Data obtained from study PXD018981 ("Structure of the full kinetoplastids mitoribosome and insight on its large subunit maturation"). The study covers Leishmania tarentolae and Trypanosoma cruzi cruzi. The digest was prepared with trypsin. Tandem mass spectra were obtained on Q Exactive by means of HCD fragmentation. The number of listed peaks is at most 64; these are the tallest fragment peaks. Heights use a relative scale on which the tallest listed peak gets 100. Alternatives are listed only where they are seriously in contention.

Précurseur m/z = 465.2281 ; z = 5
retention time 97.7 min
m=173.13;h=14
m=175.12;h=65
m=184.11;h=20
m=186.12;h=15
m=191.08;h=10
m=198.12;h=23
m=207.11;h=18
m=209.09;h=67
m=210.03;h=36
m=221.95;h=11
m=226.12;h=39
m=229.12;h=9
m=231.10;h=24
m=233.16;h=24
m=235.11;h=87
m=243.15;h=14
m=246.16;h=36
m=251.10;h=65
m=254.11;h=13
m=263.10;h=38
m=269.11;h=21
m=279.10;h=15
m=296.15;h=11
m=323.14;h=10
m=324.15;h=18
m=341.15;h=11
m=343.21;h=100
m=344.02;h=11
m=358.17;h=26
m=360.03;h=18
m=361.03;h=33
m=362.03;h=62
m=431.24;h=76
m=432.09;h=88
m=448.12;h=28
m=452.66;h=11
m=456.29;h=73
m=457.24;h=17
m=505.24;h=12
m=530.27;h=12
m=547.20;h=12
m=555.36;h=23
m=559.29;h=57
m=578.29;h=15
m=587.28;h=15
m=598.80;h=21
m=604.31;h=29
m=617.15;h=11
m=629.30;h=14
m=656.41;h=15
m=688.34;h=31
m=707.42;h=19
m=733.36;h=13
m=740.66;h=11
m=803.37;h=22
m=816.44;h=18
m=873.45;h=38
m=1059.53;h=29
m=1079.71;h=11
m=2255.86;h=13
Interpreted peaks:
m/z 175.12: y1
m/z 246.16: y2
m/z 431.24: y4
m/z 559.29: y5
m/z 688.34: y6
m/z 873.45: y8
m/z 1059.53: y9
m/z 530.27: y9++
m/z 598.80: y10++
m/z 803.37: y13++
m/z 457.24: b4
m/z 604.31: b5
m/z 587.28: b5-NH3
m/z 186.12: a2
m/z 358.17: NKD internal
m/z 505.24: NKDF internal
m/z 547.20: DYMH internal
Proposed peptide: VNKDFIDYMHWGKEQGQAR [0.99]
Explained intensity: 30%
Cleavages seen: 11 of 18
Precursor neutral mass: 2321.104 Da
Residues whose order the peaks leave open: V1-D4, D7-M9, G12-K13, G16-Q17